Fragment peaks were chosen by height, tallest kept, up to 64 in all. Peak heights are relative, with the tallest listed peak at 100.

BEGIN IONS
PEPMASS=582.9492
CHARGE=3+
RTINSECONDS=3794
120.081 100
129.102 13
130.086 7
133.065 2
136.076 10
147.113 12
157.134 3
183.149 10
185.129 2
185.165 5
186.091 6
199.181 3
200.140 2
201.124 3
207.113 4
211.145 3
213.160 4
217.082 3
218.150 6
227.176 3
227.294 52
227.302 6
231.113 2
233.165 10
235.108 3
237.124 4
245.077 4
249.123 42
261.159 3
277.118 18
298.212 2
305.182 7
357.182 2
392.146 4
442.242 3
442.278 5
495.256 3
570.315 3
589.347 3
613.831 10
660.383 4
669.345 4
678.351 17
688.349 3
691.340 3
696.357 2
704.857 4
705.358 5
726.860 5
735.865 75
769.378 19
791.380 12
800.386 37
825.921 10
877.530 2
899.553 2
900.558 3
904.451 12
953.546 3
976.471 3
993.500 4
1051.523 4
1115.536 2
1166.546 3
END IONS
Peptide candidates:
1) FEDESFDRLLW[+3.9949]SAK - 0.90
Mass error: -0.2 ppm; Explained intensity: 64%; Protein: MAM domain-containing protein 2 (MAMDC2, Q7Z304); Protein positions: 106-119; Order not fixed by the main ion series: F6-D7, R8-L10
Annotated peaks: 120.081 imm F, 129.102 y1-H2O, 130.086 y1-NH3, 147.113 y1, 199.181 internal LL-CO, 200.140 y2-H2O, 201.124 y2-NH3, 207.113 internal SF-CO, 217.082 internal ES, 218.150 y2, 227.176 internal LL, 235.108 internal SF, 245.077 internal ED, 249.123 a2, 277.118 b2, 305.182 y3, 392.146 b3, 495.256 y4, 570.315 y9++, 613.831 y10++, 669.345 y11-H2O++, 678.351 y11++, 726.860 y12-H2O++, 735.865 y12++, 791.380 y13-H2O++, 800.386 y13++, 877.530 y7

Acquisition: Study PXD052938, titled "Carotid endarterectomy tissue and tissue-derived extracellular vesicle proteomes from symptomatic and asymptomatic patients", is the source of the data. The sample analysed here came from Homo sapiens. Digestion: trypsin. Setup: Orbitrap Exploris 480, HCD.